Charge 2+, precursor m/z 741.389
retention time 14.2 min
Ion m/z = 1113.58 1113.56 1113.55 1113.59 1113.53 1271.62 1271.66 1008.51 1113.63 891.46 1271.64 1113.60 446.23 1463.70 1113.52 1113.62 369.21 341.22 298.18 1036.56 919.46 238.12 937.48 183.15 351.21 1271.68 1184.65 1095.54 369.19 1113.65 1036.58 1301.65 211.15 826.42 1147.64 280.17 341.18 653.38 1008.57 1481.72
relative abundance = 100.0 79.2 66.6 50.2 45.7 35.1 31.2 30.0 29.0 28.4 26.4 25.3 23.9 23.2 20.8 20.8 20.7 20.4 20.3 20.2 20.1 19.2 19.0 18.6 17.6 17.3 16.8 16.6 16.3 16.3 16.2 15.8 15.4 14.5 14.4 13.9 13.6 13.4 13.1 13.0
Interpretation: LPSAPQGSRAAPTAAS [good, 90%]
Molecular formula: C62H104N20O22
Theoretical neutral mass: 1480.7634 Da
Matched intensity: 28%
Bonds covered: 4 of 15
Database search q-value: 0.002
Species: Homo sapiens
Neutral mass: 1480.763 Da
Stretches of unproven order: L1-P2, P5-A11, P12-S16
Matched peaks: a2 = 183.15, b2 = 211.15, b3-H2O = 280.17, b3 = 298.18, a4 = 341.22, b4-H2O = 351.21, b4 = 369.21, y5 = 446.23, a11 = 1008.57, b11 = 1036.56, y12 = 1113.56, y14 = 1271.64

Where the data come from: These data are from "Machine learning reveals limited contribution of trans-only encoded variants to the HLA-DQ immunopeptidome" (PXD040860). Organism of origin: Homo sapiens. Sample preparation did not include digestion with a protease. The instrument in this experiment was TripleTOF 5600.